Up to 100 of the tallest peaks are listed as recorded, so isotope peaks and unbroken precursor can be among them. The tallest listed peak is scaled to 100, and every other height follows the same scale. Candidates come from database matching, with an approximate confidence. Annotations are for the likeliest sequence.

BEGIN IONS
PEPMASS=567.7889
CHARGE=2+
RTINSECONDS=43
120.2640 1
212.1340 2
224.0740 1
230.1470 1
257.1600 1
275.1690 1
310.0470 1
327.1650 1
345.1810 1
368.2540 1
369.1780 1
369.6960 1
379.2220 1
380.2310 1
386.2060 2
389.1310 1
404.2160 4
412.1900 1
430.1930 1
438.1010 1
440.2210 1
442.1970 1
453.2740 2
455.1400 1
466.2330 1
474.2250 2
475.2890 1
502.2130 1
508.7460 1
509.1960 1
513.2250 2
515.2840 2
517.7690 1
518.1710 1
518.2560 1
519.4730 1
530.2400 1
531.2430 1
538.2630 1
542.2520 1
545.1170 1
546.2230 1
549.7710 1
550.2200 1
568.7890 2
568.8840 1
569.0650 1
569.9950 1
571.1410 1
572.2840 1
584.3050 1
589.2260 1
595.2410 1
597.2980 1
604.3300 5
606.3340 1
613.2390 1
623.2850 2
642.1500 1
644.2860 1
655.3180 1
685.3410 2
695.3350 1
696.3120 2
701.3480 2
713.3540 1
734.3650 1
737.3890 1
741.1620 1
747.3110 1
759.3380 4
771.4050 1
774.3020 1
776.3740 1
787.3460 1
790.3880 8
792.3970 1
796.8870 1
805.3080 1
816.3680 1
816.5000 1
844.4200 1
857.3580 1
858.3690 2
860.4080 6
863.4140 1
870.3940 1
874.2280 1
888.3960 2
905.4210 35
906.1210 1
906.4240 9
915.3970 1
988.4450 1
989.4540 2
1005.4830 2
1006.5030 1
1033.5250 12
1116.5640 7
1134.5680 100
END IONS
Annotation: [(275.1690, "y2"), (404.2160, "y3"), (604.3300, "y5"), (790.3880, "y7"), (905.4210, "y8"), (1033.5250, "y9"), (230.1470, "b2"), (345.1810, "b3"), (860.4080, "b8"), (988.4450, "b9"), (257.1600, "y2-H2O"), (386.2060, "y3-H2O"), (888.3960, "y8-NH3"), (508.7460, "y9-NH3++"), (327.1650, "b3-H2O"), (513.2250, "b5-H2O"), (713.3540, "b7-H2O"), (1134.5680, "precursor"), (389.1310, "internal DGES"), (430.1930, "internal KDGE"), (906.4240, "y8 M+1")]
Candidate: TKDGESIEQK
Estimated confidence: high, 99%
Elemental formula: C46H79N13O20
Monoisotopic mass: 1133.5564 Da
Precursor mass error: +6.0 ppm
Matched intensity: 71%
Bonds covered: 7 of 9
Neutral mass: 1133.563 Da
Order not shown by the fragments: G4-E5, S6-I7

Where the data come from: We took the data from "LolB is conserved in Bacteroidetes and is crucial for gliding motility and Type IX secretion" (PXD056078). Taxonomy: Flavobacterium johnsoniae. Membranes pelleted by ultracentrifugation, inner membrane solubilized with N-lauroylsarcosine; FASP trypsin digestion; nanoElute2 60 min gradient, C18 25 cm column; timsTOF Pro PASEF; PEAKS label-free quantification. Peptides were generated by digestion with trypsin. The instrument was timsTOF Pro.